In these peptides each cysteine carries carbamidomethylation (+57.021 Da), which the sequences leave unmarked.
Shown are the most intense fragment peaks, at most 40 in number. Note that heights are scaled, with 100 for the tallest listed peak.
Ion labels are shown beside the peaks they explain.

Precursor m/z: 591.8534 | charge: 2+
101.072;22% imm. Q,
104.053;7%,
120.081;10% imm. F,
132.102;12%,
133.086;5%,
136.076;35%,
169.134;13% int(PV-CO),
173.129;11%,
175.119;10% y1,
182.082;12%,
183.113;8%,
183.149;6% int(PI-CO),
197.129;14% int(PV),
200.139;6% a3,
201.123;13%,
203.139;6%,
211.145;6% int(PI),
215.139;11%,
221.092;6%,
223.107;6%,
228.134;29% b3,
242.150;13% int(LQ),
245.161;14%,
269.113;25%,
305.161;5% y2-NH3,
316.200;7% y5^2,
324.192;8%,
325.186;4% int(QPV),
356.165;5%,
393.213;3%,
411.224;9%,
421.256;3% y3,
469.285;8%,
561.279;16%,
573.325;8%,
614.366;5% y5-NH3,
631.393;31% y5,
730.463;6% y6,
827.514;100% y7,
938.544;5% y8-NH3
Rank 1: GGLQPVPIVFR
Conf.: firm
Other contenders: none close
Formula: C56H91N15O13
Error: +0.1 ppm
Share of listed intensity explained: 56%
Backbone bonds with an ion: 6 of 10
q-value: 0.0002
From protein: Pyruvate dehydrogenase E1 component subunit beta, mitochondrial (PDHB, P11177)
Location: 135-145
Taxon: Homo sapiens
Neutral mass: 1181.692 Da
Stretches of unproven order: G1-L3, P7-I8, V9-F10

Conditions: Derived from Homo sapiens. Conditions of this sample: material: brain microvessels; extract: tryptic peptides (FASP). Enzyme used for proteolysis: trypsin. MS2 spectra: HCD, acquired on Q Exactive HF.